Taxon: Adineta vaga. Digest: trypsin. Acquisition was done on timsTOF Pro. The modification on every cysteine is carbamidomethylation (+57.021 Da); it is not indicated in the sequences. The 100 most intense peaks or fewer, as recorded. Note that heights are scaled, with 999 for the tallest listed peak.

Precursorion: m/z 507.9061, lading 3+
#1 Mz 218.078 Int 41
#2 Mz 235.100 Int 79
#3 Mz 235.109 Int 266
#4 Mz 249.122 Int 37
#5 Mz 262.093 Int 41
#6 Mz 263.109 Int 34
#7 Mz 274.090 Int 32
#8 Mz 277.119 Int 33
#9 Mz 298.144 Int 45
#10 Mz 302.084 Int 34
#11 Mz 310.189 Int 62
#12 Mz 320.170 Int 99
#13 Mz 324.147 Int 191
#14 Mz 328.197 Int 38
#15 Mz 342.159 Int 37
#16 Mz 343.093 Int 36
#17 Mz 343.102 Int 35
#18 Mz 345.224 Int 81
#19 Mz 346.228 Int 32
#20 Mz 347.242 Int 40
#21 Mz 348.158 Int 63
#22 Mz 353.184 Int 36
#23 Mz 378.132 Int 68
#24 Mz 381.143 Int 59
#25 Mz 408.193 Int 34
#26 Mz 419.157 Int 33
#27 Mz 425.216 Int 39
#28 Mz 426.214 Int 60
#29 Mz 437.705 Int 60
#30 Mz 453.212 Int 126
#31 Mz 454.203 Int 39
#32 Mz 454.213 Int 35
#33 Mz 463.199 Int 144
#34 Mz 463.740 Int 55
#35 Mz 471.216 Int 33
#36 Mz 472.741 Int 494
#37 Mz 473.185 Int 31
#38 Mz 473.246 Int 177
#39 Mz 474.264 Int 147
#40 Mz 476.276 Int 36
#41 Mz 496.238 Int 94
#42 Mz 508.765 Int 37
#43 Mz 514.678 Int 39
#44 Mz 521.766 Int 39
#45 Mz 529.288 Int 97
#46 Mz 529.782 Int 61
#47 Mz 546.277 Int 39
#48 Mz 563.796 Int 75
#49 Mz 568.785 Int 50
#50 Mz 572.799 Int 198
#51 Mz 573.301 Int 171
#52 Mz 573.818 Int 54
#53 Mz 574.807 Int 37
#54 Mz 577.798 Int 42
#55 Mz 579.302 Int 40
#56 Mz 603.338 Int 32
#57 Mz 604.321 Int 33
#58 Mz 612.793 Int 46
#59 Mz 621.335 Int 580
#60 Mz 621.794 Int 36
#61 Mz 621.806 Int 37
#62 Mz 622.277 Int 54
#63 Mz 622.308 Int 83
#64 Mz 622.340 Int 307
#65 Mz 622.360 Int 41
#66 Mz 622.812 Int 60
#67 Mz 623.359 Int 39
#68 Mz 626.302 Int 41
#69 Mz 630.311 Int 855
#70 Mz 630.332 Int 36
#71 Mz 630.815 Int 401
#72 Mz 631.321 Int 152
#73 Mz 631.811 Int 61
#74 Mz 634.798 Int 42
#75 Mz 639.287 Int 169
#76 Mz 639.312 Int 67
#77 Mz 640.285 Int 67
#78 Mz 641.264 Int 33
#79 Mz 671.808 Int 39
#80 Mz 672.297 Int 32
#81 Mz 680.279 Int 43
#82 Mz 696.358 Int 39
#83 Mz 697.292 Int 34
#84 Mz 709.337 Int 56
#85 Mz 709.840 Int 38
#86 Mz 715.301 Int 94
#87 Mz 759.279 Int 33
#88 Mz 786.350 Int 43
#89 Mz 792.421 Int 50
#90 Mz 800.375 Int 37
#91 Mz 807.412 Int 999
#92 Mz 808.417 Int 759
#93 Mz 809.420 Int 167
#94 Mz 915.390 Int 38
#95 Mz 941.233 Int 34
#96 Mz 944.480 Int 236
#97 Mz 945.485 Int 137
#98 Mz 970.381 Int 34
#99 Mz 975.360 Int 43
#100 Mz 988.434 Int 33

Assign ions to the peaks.
235.109 (a2), 249.122 (int FE-CO), 277.119 (int FE), 324.147 (int HW), 328.197 (y3-NH3), 345.224 (y3), 346.228 (y3 isotope), 348.158 (int FEA), 378.132 (b3), 453.212 (int DSLH), 454.213 (int DSLH isotope), 463.199 (int WFE), 463.740 (y7-H2O++), 471.216 (int HWF), 472.741 (y7++), 473.246 (y7++ isotope), 474.264 (y4), 529.288 (y8++), 563.796 (y9-H2O++), 572.799 (y9++), 573.301 (y9++ isotope), 621.335 (y5), 621.794 (y10-NH3++), 630.311 (y10++), 630.815 (y10++ isotope), 631.321 (y10++ 2nd isotope), 697.292 (b6-H2O), 715.301 (b6), 807.412 (y6), 808.417 (y6 isotope), 809.420 (y6 2nd isotope), 944.480 (y7), 945.485 (y7 isotope)

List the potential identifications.
DFDSLHWFEAVR (0.99)